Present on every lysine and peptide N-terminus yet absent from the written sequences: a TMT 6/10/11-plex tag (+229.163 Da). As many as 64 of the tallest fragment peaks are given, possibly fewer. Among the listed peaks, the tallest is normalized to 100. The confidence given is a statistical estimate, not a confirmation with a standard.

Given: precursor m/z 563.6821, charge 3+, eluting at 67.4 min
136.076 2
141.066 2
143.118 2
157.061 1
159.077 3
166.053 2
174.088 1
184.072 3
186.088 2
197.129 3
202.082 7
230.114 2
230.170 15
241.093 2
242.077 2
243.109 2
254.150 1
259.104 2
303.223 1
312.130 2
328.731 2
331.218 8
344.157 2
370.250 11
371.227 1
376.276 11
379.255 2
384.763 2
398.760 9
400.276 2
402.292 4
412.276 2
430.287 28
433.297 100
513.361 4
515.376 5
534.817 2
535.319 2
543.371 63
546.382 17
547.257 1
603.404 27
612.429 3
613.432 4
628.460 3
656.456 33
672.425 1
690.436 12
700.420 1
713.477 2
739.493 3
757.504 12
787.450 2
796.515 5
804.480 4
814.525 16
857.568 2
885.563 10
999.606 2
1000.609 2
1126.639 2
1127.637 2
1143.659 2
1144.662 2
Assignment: TVIITGANSGIGK (high)
Modified residues: only the fixed ones
Theoretical neutral mass: 1688.0238 Da
Mass error: +0.4 ppm
Cleavages seen: 12 of 12
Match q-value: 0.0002
Neutral mass: 1688.024 Da
Identified fragments:
* 433.30 = y2
* 543.37 = b3
* 656.46 = b4
* 430.29 = b2
* 603.40 = y4
* 546.38 = y3
* 814.53 = b6
* 230.17 = cleaved tag
* 757.50 = b5
* 690.44 = y5
* 376.28 = y1
* 885.56 = b7
* 331.22 = b1
* 202.08 = int. NS
* 515.38 = a3
* 796.52 = b6-H2O
* 804.48 = y6
* 402.29 = a2
* 159.08 = int. TG
* 184.07 = int. NS-H2O
* 739.49 = b5-H2O
* 628.46 = a4
* 344.16 = int. TGAN
* 1144.66 = b10 isotope
* 1127.64 = b10-NH3 isotope
* 243.11 = int. GAN
* 241.09 = int. NSG-H2O
* 857.57 = a7
* 186.09 = int. AN
* 1000.61 = b8 isotope
* 259.10 = int. NSG
* 1126.64 = b10-NH3
* 787.45 = y6-NH3
* 141.07 = int. TG-H2O
* 230.11 = int. TGA
* 999.61 = b8
* 1143.66 = b10
* 412.28 = b2-H2O
* 672.43 = y5-H2O
* 303.22 = a1
* 174.09 = int. NS-CO

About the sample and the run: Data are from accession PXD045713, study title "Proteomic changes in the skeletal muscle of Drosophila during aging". The material is from Drosophila melanogaster. Conditions of this sample: run type: fraction series; strain: w1118; material: thorax (skeletal muscle), male; mixed conditions: age 1 week and 8 weeks; fraction: 8. For digestion, trypsin was used. Spectra from Orbitrap Fusion, fragmentation method HCD.